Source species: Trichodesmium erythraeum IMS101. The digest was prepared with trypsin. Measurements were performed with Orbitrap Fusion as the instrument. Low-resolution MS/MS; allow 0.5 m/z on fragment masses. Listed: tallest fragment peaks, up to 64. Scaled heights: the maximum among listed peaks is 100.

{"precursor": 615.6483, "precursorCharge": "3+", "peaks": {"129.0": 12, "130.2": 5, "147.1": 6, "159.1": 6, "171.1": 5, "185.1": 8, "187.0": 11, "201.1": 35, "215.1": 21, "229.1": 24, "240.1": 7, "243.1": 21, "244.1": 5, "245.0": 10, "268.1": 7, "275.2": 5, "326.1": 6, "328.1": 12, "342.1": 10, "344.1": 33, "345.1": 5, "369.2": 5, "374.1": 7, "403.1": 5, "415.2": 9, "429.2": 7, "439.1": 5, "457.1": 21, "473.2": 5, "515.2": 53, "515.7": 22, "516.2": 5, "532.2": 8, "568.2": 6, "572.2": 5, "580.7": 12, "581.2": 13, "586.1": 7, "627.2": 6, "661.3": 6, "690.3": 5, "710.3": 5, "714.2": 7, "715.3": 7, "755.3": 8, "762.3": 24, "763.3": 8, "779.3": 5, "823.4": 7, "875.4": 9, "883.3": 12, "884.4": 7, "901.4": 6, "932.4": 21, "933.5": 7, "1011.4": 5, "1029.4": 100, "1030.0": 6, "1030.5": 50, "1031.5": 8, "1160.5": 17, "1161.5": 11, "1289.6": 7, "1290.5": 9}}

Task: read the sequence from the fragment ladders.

The 3+ precursor at m/z 615.6483 corresponds to a neutral mass of 1843.923 Da.

For the y series, read from the C-terminus and start from water plus a proton (19.018):
y1 147.1: +128.1 = K/Q
y2 275.2: +128.1 = K/Q
y3 403.1: +127.9 = K/Q
y4 532.2: +129.1 = E
y5 661.3: +129.1 = E
y6 762.3: +101.0 = T
y7 875.4: +113.1 = L/I
y8 932.4: +57.0 = G
y9 1029.4: +97.0 = P
y10 1160.5: +131.1 = M
y11 1289.6: +129.1 = E
From the last y ion to the intact peptide (MH+): 555.3 = an unassigned stretch

Take a proton (1.007) as the start and read the b series from the N-terminus:
b2 229.1: +228.1 = a mass that would fit D + L/I, or E + V, or M + P, or N + N
b3 344.1: +115.0 = D

Joining the ladders at b 344.1 and y 1289.6: 212.2 = a mass that would fit D + P, or L/I + V

The steps fix (228.1 Da)D(212.2 Da)EMPGLTEE(K/Q)(K/Q)(K/Q), where a mass stands for residues that they leave open. Leu and Ile weigh the same, so both are written L.

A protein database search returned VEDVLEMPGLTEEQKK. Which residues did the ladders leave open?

228.1 = VE (calculated 228.111)
212.2 = VL (calculated 212.152)
The whole peptide comes to 1843.924 Da, against 1843.923 measured.

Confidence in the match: 99%
Peak assignments:
ion	m/z
y(9)	1029.4
y(9)++	515.2
a(2)	201.1
b(3)	344.1
b(2)	229.1
y(6)	762.3
y(8)	932.4
b(8)++	457.1
y(10)	1160.5
y(10)++	581.2
y(1)-H2O	129.0
y(10) isotope	1161.5
y(7)	875.4
a(4)	415.2
y(6) isotope	763.3
y(4)	532.2
y(11)	1289.6
y(8) isotope	933.5
y(1)	147.1
y(5)	661.3
b(3)-H2O	326.1
y(3)	403.1
y(2)	275.2
y(9)-H2O	1011.4